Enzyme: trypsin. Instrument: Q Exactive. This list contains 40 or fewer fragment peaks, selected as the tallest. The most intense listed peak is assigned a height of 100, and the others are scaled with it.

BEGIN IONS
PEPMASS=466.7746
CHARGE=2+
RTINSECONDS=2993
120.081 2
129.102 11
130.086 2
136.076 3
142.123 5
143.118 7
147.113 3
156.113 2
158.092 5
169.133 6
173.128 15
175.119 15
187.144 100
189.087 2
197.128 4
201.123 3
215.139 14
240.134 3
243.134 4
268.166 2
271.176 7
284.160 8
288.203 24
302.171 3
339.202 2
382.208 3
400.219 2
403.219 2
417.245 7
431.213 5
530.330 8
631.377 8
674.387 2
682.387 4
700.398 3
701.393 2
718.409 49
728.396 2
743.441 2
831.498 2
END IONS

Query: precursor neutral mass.
The calculation (m/z − 1.00728) × 2 returns 931.535 Da.

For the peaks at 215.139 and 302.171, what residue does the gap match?
Here the gap is 87.032, a match for serine (S) with its residue mass of 87.032.

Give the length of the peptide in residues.
The peptide is 8 residues long.

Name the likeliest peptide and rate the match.
TLSTLEIR
Posterior probability: 99%
Next best: none close

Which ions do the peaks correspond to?
158.092 -> y1-NH3 | 173.128 -> internal LS-CO | 175.119 -> y1 | 187.144 -> a2 | 189.087 -> internal ST | 197.128 -> b2-H2O | 201.123 -> internal LS | 215.139 -> b2 | 243.134 -> internal LE | 271.176 -> y2-NH3 | 284.160 -> b3-H2O | 288.203 -> y2 | 302.171 -> b3 | 400.219 -> y3-NH3 | 403.219 -> b4 | 417.245 -> y3 | 431.213 -> internal STLE | 530.330 -> y4 | 631.377 -> y5 | 700.398 -> y6-H2O | 718.409 -> y6 | 831.498 -> y7

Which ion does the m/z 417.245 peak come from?
The m/z 417.245 peak is y3, meaning the last 3 residues (EIR), charge 1+.